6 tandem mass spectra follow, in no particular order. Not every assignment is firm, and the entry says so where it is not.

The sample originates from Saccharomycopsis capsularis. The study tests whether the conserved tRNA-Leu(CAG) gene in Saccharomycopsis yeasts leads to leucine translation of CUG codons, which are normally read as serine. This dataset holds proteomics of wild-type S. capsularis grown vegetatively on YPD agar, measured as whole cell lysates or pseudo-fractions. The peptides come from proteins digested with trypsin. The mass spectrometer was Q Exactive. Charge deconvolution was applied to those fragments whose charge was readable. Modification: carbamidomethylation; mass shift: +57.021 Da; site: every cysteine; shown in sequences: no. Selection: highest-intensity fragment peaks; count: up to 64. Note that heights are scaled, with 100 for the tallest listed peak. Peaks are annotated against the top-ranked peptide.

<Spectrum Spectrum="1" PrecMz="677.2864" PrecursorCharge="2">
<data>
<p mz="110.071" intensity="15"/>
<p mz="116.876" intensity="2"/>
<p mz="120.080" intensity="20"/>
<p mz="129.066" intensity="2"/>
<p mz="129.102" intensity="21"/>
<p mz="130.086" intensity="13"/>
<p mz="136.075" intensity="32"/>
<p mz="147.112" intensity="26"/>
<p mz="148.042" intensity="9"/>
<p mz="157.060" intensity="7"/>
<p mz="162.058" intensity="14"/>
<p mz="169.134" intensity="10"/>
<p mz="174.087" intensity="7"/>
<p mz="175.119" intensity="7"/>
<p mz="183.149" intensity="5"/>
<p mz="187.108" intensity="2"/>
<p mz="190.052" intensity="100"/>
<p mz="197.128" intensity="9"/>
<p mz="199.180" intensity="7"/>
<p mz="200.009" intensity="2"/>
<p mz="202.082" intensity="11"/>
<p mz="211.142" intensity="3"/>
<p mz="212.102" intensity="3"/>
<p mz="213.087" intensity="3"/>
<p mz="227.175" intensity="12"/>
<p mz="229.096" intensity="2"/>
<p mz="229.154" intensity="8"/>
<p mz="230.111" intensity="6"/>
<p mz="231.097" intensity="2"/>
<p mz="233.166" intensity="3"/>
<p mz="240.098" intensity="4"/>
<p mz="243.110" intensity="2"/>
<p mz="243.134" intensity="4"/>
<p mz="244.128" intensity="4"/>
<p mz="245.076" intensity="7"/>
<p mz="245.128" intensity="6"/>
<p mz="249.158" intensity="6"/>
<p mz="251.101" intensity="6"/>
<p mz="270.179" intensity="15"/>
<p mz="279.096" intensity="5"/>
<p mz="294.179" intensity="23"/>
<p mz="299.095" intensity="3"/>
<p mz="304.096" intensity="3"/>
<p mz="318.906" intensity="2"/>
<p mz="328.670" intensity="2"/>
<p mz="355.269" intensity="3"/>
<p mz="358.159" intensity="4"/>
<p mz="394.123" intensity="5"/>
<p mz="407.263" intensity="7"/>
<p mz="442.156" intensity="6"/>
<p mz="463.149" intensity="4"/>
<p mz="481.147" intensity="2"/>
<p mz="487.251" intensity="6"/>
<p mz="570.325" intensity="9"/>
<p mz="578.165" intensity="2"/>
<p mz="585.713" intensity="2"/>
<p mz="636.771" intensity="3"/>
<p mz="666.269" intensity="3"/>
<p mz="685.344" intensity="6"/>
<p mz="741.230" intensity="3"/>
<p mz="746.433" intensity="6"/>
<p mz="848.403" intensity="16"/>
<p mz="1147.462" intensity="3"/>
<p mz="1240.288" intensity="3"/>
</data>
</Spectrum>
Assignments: 190.052 b(1), 136.075 Y immonium, 147.112 y(1), 294.179 y(2), 129.102 y(1)-H2O, 120.080 F immonium, 848.403 y(6), 162.058 a(1), 130.086 y(1)-NH3, 202.082 int(NS), 570.325 y(4), 174.087 int(NS-CO), 407.263 y(3), 442.156 b(4)-CH4SO, 685.344 y(5), 251.101 int(DY-CO), 279.096 int(DY), 394.123 int(DYD), 240.098 b(2)-CH4SO, 304.096 b(2)
Best candidate: [+42.0106]-M[+15.9949]NSDYDYLFK [almost certain, 99%]
Formula: C61H84N12O21S
Calculated monoisotopic mass: 1352.5595 Da
Cleavages seen: 8 of 9
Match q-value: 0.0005
Protein match: Rab family GTPase (DASC09_058000, A0AAV5QVB4)
Position in protein: 1-10
Order not shown by the fragments: S3-D4

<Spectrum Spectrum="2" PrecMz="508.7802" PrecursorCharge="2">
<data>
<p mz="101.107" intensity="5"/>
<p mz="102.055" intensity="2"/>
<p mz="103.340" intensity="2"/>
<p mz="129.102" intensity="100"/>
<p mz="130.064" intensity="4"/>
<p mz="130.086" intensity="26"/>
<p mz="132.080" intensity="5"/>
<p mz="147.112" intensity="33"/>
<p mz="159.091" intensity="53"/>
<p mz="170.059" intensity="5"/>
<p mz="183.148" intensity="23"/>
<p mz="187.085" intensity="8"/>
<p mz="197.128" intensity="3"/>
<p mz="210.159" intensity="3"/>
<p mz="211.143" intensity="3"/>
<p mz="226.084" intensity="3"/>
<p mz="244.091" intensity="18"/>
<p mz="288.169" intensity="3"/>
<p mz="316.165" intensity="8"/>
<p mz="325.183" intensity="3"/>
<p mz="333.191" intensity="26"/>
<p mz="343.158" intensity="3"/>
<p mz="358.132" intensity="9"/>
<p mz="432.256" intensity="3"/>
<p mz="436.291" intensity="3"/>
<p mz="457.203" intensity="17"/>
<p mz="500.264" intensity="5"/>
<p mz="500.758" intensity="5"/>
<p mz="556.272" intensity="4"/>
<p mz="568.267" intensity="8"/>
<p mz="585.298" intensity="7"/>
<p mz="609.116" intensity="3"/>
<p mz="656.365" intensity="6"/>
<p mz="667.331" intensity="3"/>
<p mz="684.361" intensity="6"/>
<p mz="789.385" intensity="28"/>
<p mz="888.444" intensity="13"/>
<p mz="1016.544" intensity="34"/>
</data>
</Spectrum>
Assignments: 129.102 y(1)-H2O, 159.091 W immonium, 1016.544 precursor, 147.112 y(1), 789.385 y(6), 130.086 y(1)-NH3, 333.191 y(2), 244.091 int(NE), 457.203 int(VNEN), 888.444 y(7), 358.132 int(NEN), 316.165 y(2)-NH3, 568.267 b(5)-NH3, 585.298 b(5), 656.365 a(6), 684.361 b(6), 500.264 precursor-NH3 2+, 101.107 a(1), 667.331 b(6)-NH3, 210.159 b(2)-H2O, 343.158 int(VNE), 432.256 y(3), 325.183 b(3)-NH3, 211.143 b(2)-NH3, 102.055 E immonium
Best candidate: KVNENVWK [almost certain, 99%]
Formula: C46H73N13O13
Calculated monoisotopic mass: 1015.5451 Da
Cleavages seen: 5 of 7
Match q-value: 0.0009
Protein match: Phosphoenolpyruvate carboxykinase (ATP) (DASC09_025290, A0AAV5QL92)
Position in protein: 82-89
Order not shown by the fragments: N3-N5

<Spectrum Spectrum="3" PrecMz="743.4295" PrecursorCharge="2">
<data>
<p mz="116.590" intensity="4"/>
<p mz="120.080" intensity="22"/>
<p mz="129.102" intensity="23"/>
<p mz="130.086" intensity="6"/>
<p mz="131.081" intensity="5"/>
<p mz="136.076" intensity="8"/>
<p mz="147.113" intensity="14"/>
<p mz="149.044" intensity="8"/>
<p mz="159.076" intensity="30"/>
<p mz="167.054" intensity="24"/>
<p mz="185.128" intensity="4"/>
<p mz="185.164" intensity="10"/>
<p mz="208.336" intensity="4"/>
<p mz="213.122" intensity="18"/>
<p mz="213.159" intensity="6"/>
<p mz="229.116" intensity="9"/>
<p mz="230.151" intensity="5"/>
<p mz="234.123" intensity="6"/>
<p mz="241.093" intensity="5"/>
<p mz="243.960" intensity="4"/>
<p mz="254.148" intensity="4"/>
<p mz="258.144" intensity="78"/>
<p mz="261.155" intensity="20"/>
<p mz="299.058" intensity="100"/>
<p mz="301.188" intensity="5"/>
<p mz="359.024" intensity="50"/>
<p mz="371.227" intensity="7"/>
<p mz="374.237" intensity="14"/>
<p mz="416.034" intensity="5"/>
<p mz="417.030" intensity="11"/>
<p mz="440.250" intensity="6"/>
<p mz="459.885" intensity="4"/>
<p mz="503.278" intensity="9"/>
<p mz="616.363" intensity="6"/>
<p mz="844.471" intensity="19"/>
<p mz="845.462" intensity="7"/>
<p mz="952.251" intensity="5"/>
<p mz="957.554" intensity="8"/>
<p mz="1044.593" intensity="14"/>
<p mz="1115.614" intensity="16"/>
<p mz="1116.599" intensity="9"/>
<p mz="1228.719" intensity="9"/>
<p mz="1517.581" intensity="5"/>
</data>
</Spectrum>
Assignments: 258.144 b(3), 159.076 b(2), 129.102 y(1)-H2O, 1115.614 y(9), 147.113 y(1), 1228.719 y(10), 503.278 y(4), 371.227 b(4), 616.363 y(5), 130.086 y(1)-NH3, 131.081 a(2), 230.151 a(3)
Best candidate: SAVLKIEELNLEK [almost certain, 99%]
Formula: C66H116N16O22
Calculated monoisotopic mass: 1484.8450 Da
Cleavages seen: 6 of 12
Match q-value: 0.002
Protein match: Hsp70 family chaperone (DASC09_049450, A0AAV5QSQ6)
Position in protein: 791-803
Order not shown by the fragments: S1-A2, K5-E8, N10-E12

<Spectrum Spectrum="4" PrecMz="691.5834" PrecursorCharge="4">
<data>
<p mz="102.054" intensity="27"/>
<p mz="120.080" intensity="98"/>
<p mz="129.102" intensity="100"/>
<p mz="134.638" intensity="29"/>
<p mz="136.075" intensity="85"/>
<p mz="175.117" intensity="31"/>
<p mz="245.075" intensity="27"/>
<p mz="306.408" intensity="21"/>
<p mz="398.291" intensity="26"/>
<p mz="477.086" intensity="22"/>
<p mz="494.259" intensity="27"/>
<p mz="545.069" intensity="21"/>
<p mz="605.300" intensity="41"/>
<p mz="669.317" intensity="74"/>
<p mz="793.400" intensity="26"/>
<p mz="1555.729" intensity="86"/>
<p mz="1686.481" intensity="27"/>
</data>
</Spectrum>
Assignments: 129.102 y(1)-H2O, 120.080 F immonium, 1555.729 b(13), 669.317 b(11) 2+, 494.259 y(4), 102.054 E immonium, 245.075 int(ED), 793.400 y(7)
Best candidate: LRSELDHLEDEFANATEEAVSIM[+15.9949]K [about even, 60%]; else something unlisted [about even, 40%]

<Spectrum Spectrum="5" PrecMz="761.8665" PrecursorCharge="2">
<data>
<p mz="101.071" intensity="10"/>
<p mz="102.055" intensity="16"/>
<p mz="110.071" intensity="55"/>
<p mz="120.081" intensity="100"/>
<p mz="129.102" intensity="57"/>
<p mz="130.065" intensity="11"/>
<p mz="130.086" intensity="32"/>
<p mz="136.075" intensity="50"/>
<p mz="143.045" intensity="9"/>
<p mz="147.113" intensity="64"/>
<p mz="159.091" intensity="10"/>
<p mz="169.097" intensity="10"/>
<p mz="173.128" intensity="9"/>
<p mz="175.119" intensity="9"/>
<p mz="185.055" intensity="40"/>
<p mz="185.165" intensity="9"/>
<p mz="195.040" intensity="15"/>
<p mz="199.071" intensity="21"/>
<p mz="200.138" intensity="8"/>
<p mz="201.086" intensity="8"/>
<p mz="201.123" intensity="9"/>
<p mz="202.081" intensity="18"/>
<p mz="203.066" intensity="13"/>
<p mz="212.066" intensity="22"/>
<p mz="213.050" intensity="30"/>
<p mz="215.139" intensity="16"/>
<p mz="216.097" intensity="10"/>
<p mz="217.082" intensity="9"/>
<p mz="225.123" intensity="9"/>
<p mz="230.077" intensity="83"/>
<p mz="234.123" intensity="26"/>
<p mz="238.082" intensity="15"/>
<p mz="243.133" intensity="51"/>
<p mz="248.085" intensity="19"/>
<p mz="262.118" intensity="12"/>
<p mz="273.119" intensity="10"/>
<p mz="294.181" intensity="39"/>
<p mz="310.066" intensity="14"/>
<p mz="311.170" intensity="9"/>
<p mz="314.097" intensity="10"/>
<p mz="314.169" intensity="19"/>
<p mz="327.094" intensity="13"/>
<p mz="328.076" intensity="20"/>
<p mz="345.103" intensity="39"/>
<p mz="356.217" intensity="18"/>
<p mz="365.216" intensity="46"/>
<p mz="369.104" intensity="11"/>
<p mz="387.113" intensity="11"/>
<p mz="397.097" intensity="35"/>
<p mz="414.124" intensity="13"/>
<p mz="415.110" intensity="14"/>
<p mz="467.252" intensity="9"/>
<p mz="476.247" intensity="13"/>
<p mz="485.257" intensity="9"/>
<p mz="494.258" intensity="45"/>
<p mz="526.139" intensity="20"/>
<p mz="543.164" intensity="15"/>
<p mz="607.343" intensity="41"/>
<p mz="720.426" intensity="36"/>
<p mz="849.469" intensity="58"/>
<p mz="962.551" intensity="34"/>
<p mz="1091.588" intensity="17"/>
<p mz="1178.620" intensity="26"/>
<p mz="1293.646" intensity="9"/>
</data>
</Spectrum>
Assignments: 120.081 F immonium, 230.077 b(2), 147.113 y(1), 849.469 y(7), 129.102 y(1)-H2O, 243.133 int(EL), 365.216 y(3), 494.258 y(4), 607.343 y(5), 185.055 int(DS-H2O), 294.181 y(2), 345.103 b(3), 720.426 y(6), 962.551 y(8), 130.086 y(1)-NH3, 213.050 b(2)-NH3, 1178.620 y(10), 212.066 b(2)-H2O, 199.071 int(SE-H2O), 328.076 b(3)-NH3, 314.169 int(IEA), 202.081 a(2), 356.217 int(LEI), 1091.588 y(9), 102.055 E immonium, 215.139 int(EL-CO), 543.164 b(5)-H2O, 415.110 b(4)-NH3, 414.124 b(4)-H2O, 203.066 int(DS), 476.247 y(4)-H2O, 327.094 b(3)-H2O, 485.257 int(ELEI), 217.082 int(SE), 1293.646 y(11), 225.123 int(EL-H2O), 201.086 int(EA)
Best candidate: DNDSELEIIEAFK [almost certain, 99%]
Formula: C66H103N15O26
Calculated monoisotopic mass: 1521.7199 Da
Cleavages seen: 11 of 12
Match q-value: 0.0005
Protein match: Calmodulin (DASC09_054460, A0AAV5QUC5)
Position in protein: 79-91
Order not shown by the fragments: D1-N2

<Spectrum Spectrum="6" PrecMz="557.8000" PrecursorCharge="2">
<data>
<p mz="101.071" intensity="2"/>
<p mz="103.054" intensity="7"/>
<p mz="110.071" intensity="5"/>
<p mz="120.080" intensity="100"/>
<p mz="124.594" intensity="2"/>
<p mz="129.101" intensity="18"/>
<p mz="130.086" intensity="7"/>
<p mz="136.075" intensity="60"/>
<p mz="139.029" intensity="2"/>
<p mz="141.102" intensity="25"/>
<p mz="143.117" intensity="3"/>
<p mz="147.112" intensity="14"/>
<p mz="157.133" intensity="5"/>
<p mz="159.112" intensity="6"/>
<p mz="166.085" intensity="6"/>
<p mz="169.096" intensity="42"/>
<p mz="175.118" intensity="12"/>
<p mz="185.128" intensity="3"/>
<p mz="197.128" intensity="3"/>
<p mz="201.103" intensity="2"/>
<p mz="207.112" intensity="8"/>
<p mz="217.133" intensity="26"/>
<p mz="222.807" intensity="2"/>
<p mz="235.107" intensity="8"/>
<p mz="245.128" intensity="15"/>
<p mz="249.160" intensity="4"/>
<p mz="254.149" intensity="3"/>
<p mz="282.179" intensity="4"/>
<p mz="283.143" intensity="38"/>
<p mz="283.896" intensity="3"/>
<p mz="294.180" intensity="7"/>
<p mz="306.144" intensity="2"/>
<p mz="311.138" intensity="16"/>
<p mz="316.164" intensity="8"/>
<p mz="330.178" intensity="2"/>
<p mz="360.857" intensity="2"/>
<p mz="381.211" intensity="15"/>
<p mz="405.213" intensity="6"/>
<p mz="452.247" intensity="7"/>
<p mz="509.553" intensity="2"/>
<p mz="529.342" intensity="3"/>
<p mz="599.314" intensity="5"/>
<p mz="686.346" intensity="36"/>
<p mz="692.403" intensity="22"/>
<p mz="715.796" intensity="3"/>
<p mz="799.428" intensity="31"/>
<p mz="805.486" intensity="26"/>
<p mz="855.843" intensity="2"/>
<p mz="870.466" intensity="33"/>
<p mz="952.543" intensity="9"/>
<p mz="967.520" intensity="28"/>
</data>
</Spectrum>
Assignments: 120.080 F immonium, 169.096 int(PA), 686.346 y(6), 870.466 y(8), 799.428 y(7), 967.520 y(9), 217.133 a(2), 141.102 int(PA-CO), 129.101 y(1)-H2O, 381.211 y(3), 245.128 b(2), 147.112 y(1), 207.112 int(SF-CO), 316.164 b(3), 235.107 int(SF), 130.086 y(1)-NH3, 452.247 y(4), 294.180 y(2), 599.314 y(5), 157.133 int(AI-CO), 282.179 int(PAI), 185.128 int(AI), 306.144 int(SFA)
Best candidate: FPAISFASFK [almost certain, 99%]
Formula: C56H79N11O13
Calculated monoisotopic mass: 1113.5859 Da
Cleavages seen: 9 of 9
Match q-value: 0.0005
Protein match: Cleavage/polyadenylation factor (DASC09_016100, A0AAV5QH75)
Position in protein: 991-1000
Order not shown by the fragments: none